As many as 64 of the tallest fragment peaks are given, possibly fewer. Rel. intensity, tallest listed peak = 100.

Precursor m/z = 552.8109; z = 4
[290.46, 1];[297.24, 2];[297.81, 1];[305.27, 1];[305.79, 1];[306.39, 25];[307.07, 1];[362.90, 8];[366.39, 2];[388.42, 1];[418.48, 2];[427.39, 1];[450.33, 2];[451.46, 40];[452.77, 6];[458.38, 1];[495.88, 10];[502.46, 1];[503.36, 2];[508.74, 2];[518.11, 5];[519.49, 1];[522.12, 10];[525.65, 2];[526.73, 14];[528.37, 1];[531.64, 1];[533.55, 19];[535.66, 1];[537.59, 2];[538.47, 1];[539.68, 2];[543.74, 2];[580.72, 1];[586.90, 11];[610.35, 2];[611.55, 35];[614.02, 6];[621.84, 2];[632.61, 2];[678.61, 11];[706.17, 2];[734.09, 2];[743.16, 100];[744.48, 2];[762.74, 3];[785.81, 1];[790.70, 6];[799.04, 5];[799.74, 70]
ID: (tmtpro)-TIIVDGHSVEELC(cam)K(tmtpro) - 0.99
Modified residues: a TMTpro tag on the N-terminus, carbamidomethylation on C13 and a TMTpro tag on K14
Mass error: +1.3 ppm
Cleavages seen: 6 of 13
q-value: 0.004
Source protein: Transketolase (Tkt, P40142)
Peptide ends: one end was not made by the enzyme
Explained peaks:
451.46 y1
611.55 y2
306.39 y2++
362.90 y3++
526.73 y11+++
614.02 b9++
678.61 b10++
743.16 b11++
799.74 b12++
790.70 b12-H2O++

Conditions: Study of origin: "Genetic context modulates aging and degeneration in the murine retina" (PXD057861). Sample: Mus musculus. The sample: material: retina; mixed conditions: nine mouse strains at 4, 12 and 18 months, both sexes, plus pooled carrier channel. Digested with trypsin. Spectra from Orbitrap Eclipse, fragmentation method CID. Fragment m/z values are accurate only to about 0.5.